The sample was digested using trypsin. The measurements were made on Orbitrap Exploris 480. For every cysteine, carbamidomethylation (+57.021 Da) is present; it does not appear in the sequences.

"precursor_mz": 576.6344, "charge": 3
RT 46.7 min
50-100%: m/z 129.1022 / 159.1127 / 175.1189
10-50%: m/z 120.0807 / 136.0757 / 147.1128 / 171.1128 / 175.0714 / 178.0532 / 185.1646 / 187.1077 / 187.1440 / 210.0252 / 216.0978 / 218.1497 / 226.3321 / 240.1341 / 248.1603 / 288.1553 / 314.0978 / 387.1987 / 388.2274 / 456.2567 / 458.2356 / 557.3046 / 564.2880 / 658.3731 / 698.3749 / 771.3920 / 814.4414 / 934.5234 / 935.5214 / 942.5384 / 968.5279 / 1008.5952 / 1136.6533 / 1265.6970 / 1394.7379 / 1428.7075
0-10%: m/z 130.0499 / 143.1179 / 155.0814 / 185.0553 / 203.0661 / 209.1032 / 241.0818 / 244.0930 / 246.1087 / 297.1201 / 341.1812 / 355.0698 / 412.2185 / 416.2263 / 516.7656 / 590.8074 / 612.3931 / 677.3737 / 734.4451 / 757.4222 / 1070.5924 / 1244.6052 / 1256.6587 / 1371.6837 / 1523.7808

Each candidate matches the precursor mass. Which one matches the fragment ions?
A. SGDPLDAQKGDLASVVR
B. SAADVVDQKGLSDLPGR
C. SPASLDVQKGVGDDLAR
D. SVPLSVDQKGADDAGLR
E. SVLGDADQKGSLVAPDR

E

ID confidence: very strong, 99%
Labelled peaks:
159.1127  a2
175.1189  y1
187.1077  b2
244.0930  GDA internal
387.1987  y3
458.2356  y4
557.3046  y5
757.4222  y7
771.3920  y15^2
814.4414  y8
942.5384  y9
1070.5924  y10
1256.6587  y12
1371.6837  y13
1428.7075  y14
1523.7808  y15-H2O